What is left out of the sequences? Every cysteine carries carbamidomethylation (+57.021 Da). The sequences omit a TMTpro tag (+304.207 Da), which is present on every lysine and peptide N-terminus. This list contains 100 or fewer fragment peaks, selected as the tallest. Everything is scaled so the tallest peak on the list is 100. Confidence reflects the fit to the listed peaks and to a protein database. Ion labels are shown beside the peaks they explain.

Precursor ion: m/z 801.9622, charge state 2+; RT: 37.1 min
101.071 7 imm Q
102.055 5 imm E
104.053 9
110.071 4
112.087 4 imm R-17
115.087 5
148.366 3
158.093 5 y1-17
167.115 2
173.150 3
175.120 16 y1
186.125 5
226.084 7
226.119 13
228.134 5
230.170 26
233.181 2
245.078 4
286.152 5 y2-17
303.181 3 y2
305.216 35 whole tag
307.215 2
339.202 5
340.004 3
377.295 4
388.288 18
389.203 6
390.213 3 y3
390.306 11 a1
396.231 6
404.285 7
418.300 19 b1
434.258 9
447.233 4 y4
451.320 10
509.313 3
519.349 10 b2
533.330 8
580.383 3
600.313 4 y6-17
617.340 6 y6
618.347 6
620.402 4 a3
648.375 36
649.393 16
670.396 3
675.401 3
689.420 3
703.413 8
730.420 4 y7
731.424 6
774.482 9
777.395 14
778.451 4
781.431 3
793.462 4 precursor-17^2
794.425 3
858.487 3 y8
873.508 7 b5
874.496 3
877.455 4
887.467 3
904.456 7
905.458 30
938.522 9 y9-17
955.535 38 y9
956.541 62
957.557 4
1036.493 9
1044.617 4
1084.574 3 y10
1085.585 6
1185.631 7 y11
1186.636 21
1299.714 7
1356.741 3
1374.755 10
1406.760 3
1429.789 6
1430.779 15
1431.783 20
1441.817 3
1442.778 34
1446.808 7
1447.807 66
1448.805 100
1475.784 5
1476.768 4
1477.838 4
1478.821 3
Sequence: LTEPQLGLGSQR, 99%
Modified residues: only the fixed ones
Error: +2.3 ppm
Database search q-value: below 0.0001
From protein: Stromal interaction molecule 1 (Stim1, P70302)
Measured neutral mass: 1601.910 Da
Residues the ladder does not order: G7-L8

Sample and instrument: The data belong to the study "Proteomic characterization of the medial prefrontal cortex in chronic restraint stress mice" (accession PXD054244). Organism: Mus musculus. The proteins had been digested by trypsin. Tandem mass spectra were obtained on Orbitrap Fusion Lumos.